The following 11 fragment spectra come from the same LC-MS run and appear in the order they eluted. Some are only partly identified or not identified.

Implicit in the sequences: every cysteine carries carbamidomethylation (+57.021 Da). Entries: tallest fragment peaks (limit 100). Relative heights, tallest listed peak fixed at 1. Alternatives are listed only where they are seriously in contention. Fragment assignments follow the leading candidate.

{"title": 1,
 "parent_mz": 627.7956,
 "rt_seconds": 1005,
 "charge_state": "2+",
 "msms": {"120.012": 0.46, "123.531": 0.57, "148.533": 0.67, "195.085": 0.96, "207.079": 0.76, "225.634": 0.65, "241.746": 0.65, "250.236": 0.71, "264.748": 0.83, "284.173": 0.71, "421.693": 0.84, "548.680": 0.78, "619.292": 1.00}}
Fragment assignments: {"195.085": "b2", "284.173": "y2", "421.693": "b8++", "619.292": "prec-NH3++"}
Interpretation: HGGYKPSDEHK
Chance of being right: 45%
Also possible: something unlisted (prob. 55%)

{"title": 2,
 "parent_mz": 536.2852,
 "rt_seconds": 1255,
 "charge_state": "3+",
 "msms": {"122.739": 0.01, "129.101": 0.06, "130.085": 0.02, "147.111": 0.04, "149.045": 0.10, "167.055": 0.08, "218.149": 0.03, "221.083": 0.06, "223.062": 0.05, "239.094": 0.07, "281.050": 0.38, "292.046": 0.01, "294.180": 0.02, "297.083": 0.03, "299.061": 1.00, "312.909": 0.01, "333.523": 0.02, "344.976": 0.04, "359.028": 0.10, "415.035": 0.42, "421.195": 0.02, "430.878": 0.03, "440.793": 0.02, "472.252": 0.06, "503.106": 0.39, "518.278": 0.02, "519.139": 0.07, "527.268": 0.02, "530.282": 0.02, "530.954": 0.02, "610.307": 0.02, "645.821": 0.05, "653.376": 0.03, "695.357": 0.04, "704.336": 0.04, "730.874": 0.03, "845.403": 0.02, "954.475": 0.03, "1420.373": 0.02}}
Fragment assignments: {"129.101": "y1-H2O", "130.085": "y1-NH3", "147.111": "y1", "218.149": "y2", "421.195": "b8++", "530.282": "prec-H2O+++", "610.307": "b11++", "645.821": "b12++", "653.376": "y6", "695.357": "b13++", "704.336": "b7", "730.874": "b14++", "954.475": "b9"}
Interpretation: RGSNTTSHLHQAVAK
Chance of being right: 90%
Elemental formula: C66H111N25O22; Calculated mass: 1605.8336 Da; Explained intensity: 12%; From protein: Cytochrome b-c1 complex subunit 2, mitochondrial (UQCRC2, P22695)

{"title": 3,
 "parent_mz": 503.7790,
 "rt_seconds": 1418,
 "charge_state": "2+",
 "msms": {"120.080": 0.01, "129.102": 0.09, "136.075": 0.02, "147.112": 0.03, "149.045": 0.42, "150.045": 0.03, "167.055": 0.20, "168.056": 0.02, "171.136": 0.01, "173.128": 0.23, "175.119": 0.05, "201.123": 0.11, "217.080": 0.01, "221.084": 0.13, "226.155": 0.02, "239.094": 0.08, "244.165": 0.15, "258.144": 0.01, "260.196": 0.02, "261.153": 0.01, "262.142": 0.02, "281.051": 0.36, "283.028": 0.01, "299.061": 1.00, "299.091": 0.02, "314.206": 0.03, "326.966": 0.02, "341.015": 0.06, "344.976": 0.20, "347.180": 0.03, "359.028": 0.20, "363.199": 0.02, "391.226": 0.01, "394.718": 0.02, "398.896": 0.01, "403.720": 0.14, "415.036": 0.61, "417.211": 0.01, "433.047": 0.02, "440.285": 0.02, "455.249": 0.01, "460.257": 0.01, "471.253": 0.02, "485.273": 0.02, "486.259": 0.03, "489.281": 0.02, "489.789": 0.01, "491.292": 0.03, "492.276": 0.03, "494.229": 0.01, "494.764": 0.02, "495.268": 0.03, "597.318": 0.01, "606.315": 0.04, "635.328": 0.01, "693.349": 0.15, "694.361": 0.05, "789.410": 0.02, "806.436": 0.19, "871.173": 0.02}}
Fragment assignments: {"173.128": "a2", "175.119": "y1", "201.123": "b2", "314.206": "b3", "347.180": "y6++", "363.199": "y3", "394.718": "y7-H2O++", "403.720": "y7++", "460.257": "y8++", "491.292": "y4", "495.268": "prec-NH3++", "606.315": "y5", "693.349": "y6", "789.410": "y7-NH3", "806.436": "y7"}
Interpretation: SILSDKTSR
Chance of being right: 99%
Elemental formula: C41H75N13O16; Calculated mass: 1005.5455 Da; Explained intensity: 21%; From protein: Zinc transporter 7 (SLC30A7, Q8NEW0)

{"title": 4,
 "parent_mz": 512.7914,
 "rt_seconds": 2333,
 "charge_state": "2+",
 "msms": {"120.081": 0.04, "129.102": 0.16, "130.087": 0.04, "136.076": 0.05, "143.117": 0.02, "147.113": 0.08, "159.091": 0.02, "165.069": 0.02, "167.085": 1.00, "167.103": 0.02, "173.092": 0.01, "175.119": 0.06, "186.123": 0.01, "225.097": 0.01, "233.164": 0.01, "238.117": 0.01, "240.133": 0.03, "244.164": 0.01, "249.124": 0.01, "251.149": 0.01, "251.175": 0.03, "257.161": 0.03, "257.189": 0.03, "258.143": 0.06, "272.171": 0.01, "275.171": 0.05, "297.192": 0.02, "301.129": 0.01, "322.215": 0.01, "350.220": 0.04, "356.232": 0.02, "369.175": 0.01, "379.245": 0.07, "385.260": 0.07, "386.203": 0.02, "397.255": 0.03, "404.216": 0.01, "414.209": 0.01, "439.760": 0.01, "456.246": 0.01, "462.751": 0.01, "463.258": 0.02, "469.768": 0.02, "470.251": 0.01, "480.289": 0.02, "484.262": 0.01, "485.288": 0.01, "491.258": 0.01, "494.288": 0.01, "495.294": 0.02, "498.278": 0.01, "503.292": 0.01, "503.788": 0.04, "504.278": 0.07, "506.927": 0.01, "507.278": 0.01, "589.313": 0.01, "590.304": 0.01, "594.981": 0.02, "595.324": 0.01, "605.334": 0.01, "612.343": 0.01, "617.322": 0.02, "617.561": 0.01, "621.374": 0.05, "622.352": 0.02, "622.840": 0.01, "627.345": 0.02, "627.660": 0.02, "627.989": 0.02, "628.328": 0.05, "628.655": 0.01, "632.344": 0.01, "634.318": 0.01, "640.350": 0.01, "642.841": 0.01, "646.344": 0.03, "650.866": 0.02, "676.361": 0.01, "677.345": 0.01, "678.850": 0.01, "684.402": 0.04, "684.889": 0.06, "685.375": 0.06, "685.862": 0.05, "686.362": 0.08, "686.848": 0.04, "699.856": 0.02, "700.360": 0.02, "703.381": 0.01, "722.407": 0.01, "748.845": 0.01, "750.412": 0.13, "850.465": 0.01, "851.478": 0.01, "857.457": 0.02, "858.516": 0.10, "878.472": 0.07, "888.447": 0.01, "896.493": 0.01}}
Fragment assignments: {"129.102": "y1-H2O", "130.087": "y1-NH3", "147.113": "y1", "251.149": "b2", "257.161": "y2-H2O", "258.143": "y2-NH3", "275.171": "y2", "379.245": "b3", "386.203": "y3-H2O", "404.216": "y3", "456.246": "y7++", "491.258": "b4-NH3", "503.788": "prec-H2O++", "504.278": "prec-NH3++", "621.374": "b5", "628.328": "y5-H2O", "646.344": "y5", "750.412": "b6", "878.472": "b7"}
Interpretation: LHKEIEQK
Chance of being right: 75%
Also possible: something unlisted (prob. 25%)

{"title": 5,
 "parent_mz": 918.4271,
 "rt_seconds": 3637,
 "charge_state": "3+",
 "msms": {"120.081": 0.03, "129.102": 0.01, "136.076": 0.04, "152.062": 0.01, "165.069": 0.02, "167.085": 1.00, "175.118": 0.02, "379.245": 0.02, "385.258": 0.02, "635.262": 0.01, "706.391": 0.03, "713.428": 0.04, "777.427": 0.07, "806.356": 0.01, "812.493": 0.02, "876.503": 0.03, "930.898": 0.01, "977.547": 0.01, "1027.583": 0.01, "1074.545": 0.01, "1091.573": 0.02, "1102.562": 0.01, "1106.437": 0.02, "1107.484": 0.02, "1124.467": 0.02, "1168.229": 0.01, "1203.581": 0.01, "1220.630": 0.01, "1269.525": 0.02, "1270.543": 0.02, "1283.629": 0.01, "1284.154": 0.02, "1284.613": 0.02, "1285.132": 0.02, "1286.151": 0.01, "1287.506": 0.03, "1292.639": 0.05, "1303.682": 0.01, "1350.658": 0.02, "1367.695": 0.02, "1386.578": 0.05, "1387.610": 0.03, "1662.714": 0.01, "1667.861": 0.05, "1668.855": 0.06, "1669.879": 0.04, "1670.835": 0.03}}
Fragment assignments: {"120.081": "imm. F", "136.076": "imm. Y", "175.118": "y1", "635.262": "b11-H2O++", "706.391": "y6", "713.428": "y7-CH4SO", "777.427": "y7", "806.356": "b6", "876.503": "y8", "930.898": "b16-NH3++", "977.547": "y9", "1027.583": "y10-CH4SO", "1074.545": "y10-NH3", "1091.573": "y10", "1106.437": "b10-H2O", "1124.467": "b10", "1203.581": "y11-NH3", "1220.630": "y11", "1269.525": "b11-H2O", "1287.506": "b11", "1350.658": "y12-NH3", "1367.695": "y12", "1386.578": "b12", "1662.714": "b14"}
Interpretation: YNYHLDSSGSYVFENTVATVM[+15.9949]ALR
Chance of being right: 90%
Elemental formula: C122H181N31O40S; Calculated mass: 2752.2803 Da; Explained intensity: 27%; From protein: Alanine--tRNA ligase, cytoplasmic (AARS1, P49588)

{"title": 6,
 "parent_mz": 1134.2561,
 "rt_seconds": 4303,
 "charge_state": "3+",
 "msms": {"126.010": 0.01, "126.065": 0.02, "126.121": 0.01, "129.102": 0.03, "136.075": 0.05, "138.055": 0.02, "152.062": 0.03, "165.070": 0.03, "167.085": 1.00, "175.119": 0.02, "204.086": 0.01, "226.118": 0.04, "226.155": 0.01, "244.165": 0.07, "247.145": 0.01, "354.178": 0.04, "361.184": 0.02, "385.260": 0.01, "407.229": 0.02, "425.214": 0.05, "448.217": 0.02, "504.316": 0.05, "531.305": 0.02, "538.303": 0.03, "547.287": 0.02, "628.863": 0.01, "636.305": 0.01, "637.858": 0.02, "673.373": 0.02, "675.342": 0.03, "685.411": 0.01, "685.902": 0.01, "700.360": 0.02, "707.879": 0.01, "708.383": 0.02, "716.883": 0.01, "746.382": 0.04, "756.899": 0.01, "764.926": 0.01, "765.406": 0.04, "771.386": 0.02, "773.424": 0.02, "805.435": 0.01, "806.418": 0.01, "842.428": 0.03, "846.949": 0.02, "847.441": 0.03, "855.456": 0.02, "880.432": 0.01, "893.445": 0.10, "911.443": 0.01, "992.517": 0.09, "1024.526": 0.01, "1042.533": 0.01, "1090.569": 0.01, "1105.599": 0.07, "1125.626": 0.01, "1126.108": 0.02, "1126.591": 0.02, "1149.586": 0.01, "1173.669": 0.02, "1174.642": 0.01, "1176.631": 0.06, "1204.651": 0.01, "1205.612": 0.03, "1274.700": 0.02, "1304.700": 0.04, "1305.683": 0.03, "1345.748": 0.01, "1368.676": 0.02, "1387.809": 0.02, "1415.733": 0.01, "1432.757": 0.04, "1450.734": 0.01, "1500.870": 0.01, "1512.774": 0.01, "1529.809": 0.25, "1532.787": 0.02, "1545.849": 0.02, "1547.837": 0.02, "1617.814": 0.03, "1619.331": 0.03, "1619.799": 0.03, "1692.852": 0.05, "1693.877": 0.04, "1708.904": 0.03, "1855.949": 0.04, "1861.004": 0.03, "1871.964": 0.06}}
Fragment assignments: {"136.075": "imm. Y", "175.119": "y1", "354.178": "internal-PQQ", "361.184": "y3", "425.214": "internal-PQQA", "448.217": "y4", "504.316": "b4", "547.287": "y5", "637.858": "b12++", "673.373": "b13++", "675.342": "y6", "707.879": "b14-H2O++", "708.383": "b14-NH3++", "716.883": "b14++", "746.382": "y7", "756.899": "y14-NH3++", "764.926": "b15-NH3++", "765.406": "y14++", "773.424": "b15++", "846.949": "y15++", "893.445": "y8", "992.517": "y9", "1090.569": "b10", "1105.599": "y10", "1176.631": "y11", "1274.700": "b12", "1304.700": "y12", "1345.748": "b13", "1415.733": "b14-NH3", "1432.757": "b14", "1512.774": "y14-NH3", "1529.809": "y14", "1545.849": "b15", "1692.852": "y15", "1708.904": "b16", "1855.949": "y16", "1871.964": "b17"}
Interpretation: KLVYPPGFMGLAASLYYPQQAIVFAQVSGER
Chance of being right: 99%
Elemental formula: C160H242N38O42S; Calculated mass: 3399.7690 Da; Explained intensity: 42%; From protein: MICOS complex subunit MIC26 (APOO, Q9BUR5)

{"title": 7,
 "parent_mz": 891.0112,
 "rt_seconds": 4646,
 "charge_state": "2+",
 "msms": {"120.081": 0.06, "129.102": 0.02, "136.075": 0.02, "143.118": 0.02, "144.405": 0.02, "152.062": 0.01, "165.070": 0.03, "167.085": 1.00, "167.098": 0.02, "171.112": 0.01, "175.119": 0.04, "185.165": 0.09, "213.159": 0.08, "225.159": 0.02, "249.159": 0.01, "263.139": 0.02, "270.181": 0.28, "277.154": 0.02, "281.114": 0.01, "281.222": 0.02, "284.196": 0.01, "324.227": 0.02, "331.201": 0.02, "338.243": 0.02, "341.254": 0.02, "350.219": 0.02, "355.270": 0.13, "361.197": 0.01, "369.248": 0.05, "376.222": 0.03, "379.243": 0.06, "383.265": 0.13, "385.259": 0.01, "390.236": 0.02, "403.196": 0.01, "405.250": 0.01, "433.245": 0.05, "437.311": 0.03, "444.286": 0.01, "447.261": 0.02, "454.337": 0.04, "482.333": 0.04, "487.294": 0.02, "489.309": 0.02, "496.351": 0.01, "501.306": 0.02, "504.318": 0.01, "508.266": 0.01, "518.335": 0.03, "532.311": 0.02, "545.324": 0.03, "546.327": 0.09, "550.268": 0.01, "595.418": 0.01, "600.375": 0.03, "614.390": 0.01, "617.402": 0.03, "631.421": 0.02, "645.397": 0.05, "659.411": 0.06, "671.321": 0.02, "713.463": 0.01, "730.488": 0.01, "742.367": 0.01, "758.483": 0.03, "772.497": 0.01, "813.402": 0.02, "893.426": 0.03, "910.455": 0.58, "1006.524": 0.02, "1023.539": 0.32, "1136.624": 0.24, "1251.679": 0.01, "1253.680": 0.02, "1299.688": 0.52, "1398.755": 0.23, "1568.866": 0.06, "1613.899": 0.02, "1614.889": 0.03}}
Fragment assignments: {"120.081": "imm. F", "136.075": "imm. Y", "143.118": "internal-GL-CO", "171.112": "internal-GL", "175.119": "y1", "185.165": "a2", "213.159": "b2", "249.159": "internal-YI-CO", "263.139": "internal-VY", "270.181": "b3", "277.154": "internal-YI", "324.227": "internal-ILP", "355.270": "a4", "361.197": "y2", "369.248": "internal-VGLV", "376.222": "internal-LVY", "383.265": "b4", "390.236": "internal-YIL", "403.196": "internal-PAAY", "433.245": "internal-GLVY", "454.337": "a5", "482.333": "b5", "487.294": "internal-YILP", "489.309": "internal-LVYI", "508.266": "y3", "550.268": "internal-PAAYF", "617.402": "a6", "645.397": "b6", "730.488": "a7", "742.367": "y5", "758.483": "b7", "813.402": "y6", "893.426": "y7-NH3", "910.455": "y7", "1023.539": "y8", "1136.624": "y9", "1299.688": "y10", "1398.755": "y11", "1568.866": "y13"}
Interpretation: LVGLVYILPAAYFWR
Chance of being right: 99%
Elemental formula: C91H133N19O18; Calculated mass: 1780.0076 Da; Explained intensity: 65%; From protein: Heme A synthase COX15 (COX15, Q7KZN9)

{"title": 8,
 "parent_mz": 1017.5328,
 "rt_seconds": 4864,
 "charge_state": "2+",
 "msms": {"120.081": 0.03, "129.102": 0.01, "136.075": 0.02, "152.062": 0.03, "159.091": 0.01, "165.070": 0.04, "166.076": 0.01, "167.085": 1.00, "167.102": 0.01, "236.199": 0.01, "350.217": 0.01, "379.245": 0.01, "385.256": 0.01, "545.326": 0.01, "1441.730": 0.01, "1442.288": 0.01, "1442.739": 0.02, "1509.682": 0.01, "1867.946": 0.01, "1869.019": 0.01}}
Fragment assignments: no ion series assigned
Interpretation: not identified

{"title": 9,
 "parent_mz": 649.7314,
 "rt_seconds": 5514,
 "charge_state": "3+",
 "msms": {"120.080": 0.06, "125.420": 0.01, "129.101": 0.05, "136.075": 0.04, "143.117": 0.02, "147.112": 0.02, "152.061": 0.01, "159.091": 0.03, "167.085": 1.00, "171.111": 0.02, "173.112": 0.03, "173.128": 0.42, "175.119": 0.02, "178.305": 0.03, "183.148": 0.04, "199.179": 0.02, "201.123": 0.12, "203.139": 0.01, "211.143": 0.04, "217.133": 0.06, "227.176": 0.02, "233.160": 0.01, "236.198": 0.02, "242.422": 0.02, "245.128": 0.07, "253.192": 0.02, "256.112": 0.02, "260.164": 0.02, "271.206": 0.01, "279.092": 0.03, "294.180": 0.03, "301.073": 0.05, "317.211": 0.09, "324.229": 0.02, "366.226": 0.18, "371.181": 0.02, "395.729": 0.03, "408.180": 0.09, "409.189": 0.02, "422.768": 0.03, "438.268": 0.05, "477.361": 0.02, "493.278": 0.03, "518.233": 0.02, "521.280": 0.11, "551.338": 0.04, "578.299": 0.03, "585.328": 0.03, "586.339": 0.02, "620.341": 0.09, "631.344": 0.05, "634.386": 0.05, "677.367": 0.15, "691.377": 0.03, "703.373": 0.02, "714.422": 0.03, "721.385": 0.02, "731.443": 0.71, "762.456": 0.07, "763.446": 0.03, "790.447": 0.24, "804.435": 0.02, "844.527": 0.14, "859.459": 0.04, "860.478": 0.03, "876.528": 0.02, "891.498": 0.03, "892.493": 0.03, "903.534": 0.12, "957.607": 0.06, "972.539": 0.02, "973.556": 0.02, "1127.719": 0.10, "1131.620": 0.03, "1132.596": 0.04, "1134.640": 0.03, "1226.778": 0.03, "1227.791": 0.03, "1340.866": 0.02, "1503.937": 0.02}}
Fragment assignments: {"120.080": "imm. F", "129.101": "y1-H2O", "136.075": "imm. Y", "147.112": "y1", "173.128": "a2", "201.123": "b2", "294.180": "y2", "324.229": "internal-LLP", "366.226": "y6++", "422.768": "y7++", "438.268": "internal-PLLN", "620.341": "internal-PFYLV", "634.386": "y5", "677.367": "internal-PFYLVG", "703.373": "b6-H2O", "714.422": "y6-NH3", "721.385": "b6", "731.443": "y6", "844.527": "y7", "859.459": "b8-H2O", "957.607": "y8", "972.539": "b9-H2O", "1127.719": "y10", "1226.778": "y11", "1227.791": "y11 iso1"}
Interpretation: TVPFYLVGLLLPLLNFK
Chance of being right: 90%
Elemental formula: C99H155N19O21; Calculated mass: 1946.1645 Da; Explained intensity: 46%; From protein: Neutral amino acid transporter 9 (SLC38A9, Q8NBW4)

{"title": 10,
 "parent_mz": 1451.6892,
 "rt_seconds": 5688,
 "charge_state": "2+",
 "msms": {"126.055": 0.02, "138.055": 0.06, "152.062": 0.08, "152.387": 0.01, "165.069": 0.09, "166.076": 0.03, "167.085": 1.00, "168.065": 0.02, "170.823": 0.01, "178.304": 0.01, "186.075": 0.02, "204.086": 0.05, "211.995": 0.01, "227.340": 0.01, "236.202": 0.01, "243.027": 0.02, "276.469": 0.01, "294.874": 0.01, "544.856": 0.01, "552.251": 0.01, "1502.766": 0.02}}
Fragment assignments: no ion series assigned
Interpretation: none found

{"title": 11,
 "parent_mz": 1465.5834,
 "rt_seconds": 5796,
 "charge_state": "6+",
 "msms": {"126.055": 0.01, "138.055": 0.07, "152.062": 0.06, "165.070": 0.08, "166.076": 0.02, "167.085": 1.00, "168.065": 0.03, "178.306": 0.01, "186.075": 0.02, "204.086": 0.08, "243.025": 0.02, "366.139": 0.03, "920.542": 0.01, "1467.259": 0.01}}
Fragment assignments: no ion series assigned
Interpretation: unknown

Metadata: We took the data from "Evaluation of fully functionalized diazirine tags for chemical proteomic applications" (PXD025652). Species: Homo sapiens. The digesting enzyme was trypsin. Which instrument and fragmentation? Orbitrap Fusion Lumos and HCD.